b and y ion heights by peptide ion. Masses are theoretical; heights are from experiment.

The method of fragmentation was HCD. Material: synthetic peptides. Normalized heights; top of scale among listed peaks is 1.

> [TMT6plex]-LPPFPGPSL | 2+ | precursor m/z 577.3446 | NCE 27
219.134 = 0.01 = y2
316.187 = 0.25 = y3
343.254 = 0.16 = b1
373.208 = 0.05 = y4
440.307 = 0.02 = b2
470.261 = 0.89 = y5
684.428 = 1.00 = b4
811.435 = 0.01 = y8
838.502 = 0.19 = b6

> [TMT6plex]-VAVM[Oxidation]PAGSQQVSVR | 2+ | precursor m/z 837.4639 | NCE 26
175.119 = 0.30 = y1
274.187 = 0.04 = y2
329.239 = 0.96 = b1
361.219 = 0.11 = y3
400.276 = 0.71 = b2
460.288 = 0.05 = y4
499.344 = 1.00 = b3
514.778 = 0.04 = y10(2+)
588.296 = 0.03 = y11(2+)
646.380 = 0.83 = b4
673.348 = 0.01 = y13(2+)
716.405 = 0.05 = y6
803.437 = 0.04 = y7
814.469 = 0.10 = b6
860.458 = 0.12 = y8
871.491 = 0.04 = b7
931.496 = 0.04 = y9
958.523 = 0.04 = b8
1028.548 = 1.00 = y10
1086.582 = 0.04 = b9
1175.584 = 0.26 = y11
1274.652 = 0.14 = y12
1345.689 = 0.30 = y13
1400.740 = 0.02 = b12

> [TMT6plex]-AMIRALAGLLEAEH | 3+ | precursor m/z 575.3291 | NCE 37
156.077 = 1.00 = y1
285.119 = 0.08 = y2
301.207 = 0.02 = b1
351.220 = 0.05 = b4(2+)
356.156 = 0.07 = y3
386.739 = 0.01 = b5(2+)
432.248 = 0.03 = b2
443.281 = 0.02 = b6(2+)
478.799 = 0.02 = b7(2+)
485.199 = 0.02 = y4
507.310 = 0.07 = b8(2+)
545.332 = 0.02 = b3
563.852 = 0.27 = b9(2+)
598.283 = 0.02 = y5
620.394 = 0.31 = b10(2+)
684.915 = 0.96 = b11(2+)
720.434 = 0.51 = b12(2+)
768.389 = 0.02 = y7
784.955 = 0.54 = b13(2+)
839.426 = 0.02 = y8
1013.613 = 0.01 = b8
1126.697 = 0.03 = b9
1239.781 = 0.02 = b10
1368.823 = 0.01 = b11

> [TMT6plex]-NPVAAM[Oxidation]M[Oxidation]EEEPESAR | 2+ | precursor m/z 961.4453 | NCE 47
175.119 = 0.37 = y1
246.156 = 0.10 = y2
333.188 = 0.31 = y3
344.213 = 1.00 = b1
441.266 = 0.29 = b2
462.231 = 0.02 = y4
540.334 = 0.25 = b3
559.283 = 0.67 = y5
611.371 = 0.26 = b4
682.409 = 0.13 = b5
688.326 = 0.13 = y6
817.369 = 0.08 = y7
946.411 = 0.06 = y8

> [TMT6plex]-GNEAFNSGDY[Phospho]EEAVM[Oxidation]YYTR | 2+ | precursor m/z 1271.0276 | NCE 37
175.119 = 0.49 = y1
276.167 = 0.17 = y2
287.192 = 0.27 = b1
401.235 = 0.41 = b2
439.230 = 0.20 = y3
530.277 = 1.00 = b3
601.314 = 0.87 = b4
602.293 = 0.39 = y4
748.383 = 0.49 = b5
862.426 = 0.42 = b6
919.434 = 0.04 = y7
949.458 = 0.18 = b7
1006.479 = 0.08 = b8
1121.506 = 0.39 = b9
1177.519 = 0.03 = y9
1364.536 = 0.05 = b10
1493.578 = 0.04 = b11
1622.621 = 0.06 = b12
1693.658 = 0.05 = b13
1793.672 = 0.03 = y14

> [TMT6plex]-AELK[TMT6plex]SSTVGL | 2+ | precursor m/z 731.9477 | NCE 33
189.123 = 0.02 = y2
288.192 = 0.03 = y3
301.207 = 0.16 = b1
430.250 = 0.20 = b2
494.316 = 0.13 = b5(2+)
537.832 = 0.25 = b6(2+)
543.334 = 0.07 = b3
588.355 = 0.83 = b7(2+)
637.890 = 1.00 = b8(2+)
666.400 = 0.46 = b9(2+)
900.592 = 0.02 = b4
920.561 = 0.05 = y7
1033.646 = 0.05 = y8
1074.656 = 0.01 = b6
1162.688 = 0.04 = y9
1175.704 = 0.02 = b7

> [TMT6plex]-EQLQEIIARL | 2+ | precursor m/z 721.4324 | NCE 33
132.102 = 0.07 = y1
288.203 = 0.11 = y2
359.213 = 0.60 = b1
472.324 = 0.17 = y4
487.271 = 0.37 = b2
585.408 = 0.47 = y5
600.355 = 0.31 = b3
655.885 = 1.00 = b9(2+)
714.451 = 0.20 = y6
728.414 = 0.31 = b4
842.509 = 0.22 = y7
857.457 = 0.75 = b5
955.594 = 0.21 = y8
970.541 = 0.59 = b6
1083.625 = 0.60 = b7
1154.662 = 0.11 = b8

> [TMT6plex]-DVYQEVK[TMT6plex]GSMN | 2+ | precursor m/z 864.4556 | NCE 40
133.061 = 0.03 = y1
264.101 = 0.01 = y2
345.197 = 1.00 = b1
444.266 = 0.39 = b2
607.329 = 0.23 = b3
660.882 = 0.07 = b7(2+)
689.393 = 0.05 = b8(2+)
732.909 = 0.06 = b9(2+)
735.387 = 0.22 = b4
765.413 = 0.09 = y5
798.429 = 0.02 = b10(2+)
864.430 = 0.43 = b5
963.498 = 0.09 = b6
993.524 = 0.03 = y7
1121.582 = 0.02 = y8
1284.646 = 0.02 = y9

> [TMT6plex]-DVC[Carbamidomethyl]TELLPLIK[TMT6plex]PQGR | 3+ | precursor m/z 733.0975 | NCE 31
175.119 = 0.05 = y1
345.197 = 0.09 = b1
407.758 = 0.02 = y5(2+)
444.266 = 0.08 = b2
457.252 = 0.24 = y4
464.301 = 0.04 = y6(2+)
569.369 = 1.00 = y8(2+)
604.296 = 0.07 = b3
625.911 = 0.17 = y9(2+)
682.453 = 0.14 = y10(2+)
705.344 = 0.08 = b4
746.974 = 0.02 = y11(2+)
797.498 = 0.06 = y12(2+)
814.510 = 0.11 = y5
834.386 = 0.50 = b5
871.020 = 0.39 = b11(2+)
877.513 = 0.11 = y13(2+)
927.048 = 0.14 = y14(2+)
927.594 = 0.13 = y6
947.471 = 0.50 = b6
983.576 = 0.04 = b13(2+)
1012.087 = 0.06 = b14(2+)
1040.678 = 0.07 = y7
1060.555 = 0.39 = b7
1137.731 = 0.75 = y8
1250.815 = 0.07 = y9